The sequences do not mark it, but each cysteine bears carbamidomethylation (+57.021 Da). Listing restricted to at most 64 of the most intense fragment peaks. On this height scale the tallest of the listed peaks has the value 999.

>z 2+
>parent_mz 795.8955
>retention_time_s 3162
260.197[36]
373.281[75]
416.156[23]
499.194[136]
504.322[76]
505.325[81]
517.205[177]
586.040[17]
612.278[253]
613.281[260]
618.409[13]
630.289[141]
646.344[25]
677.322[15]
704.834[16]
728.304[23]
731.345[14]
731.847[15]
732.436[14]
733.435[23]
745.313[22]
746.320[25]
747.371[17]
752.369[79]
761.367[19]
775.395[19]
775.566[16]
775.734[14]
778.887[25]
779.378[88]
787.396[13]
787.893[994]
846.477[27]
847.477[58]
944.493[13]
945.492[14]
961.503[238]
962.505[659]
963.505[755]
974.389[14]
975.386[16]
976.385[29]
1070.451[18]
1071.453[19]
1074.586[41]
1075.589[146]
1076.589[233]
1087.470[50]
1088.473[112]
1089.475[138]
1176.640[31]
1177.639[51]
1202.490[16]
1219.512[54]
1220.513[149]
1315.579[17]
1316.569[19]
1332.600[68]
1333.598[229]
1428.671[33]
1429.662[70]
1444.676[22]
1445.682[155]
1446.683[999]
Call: DLGCALNDIDMLLK
P(correct): 95%
Modified residues: only the fixed ones | Calculated monoisotopic mass: 1589.7793 Da | Mass error: -1.8 ppm | Matched intensity: 18% | Bond coverage: 7 of 13 | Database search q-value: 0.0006 | Protein's organism: Staphylococcus aureus
Assignments: 260.197 -> y2; 373.281 -> y3; 499.194 -> b5-H2O; 504.322 -> y4; 517.205 -> b5; 612.278 -> b6-H2O; 630.289 -> b6; 732.436 -> y6; 961.503 -> y8; 1070.451 -> b10-NH3; 1071.453 -> b10-NH3 iso1; 1074.586 -> y9; 1087.470 -> b10; 1444.676 -> b13

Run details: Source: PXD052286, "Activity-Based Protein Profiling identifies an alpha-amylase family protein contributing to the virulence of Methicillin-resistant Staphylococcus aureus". Organism(s): Staphylococcus aureus. The sample: strain: USA300 JE2; material: cells; medium: tryptic soy agar with 100 mM MgCl2; time: 24 h growth; extract: streptavidin enrichment of probe-labelled proteins. The peptides come from proteins digested with trypsin. Which instrument and fragmentation? LTQ Orbitrap and CID.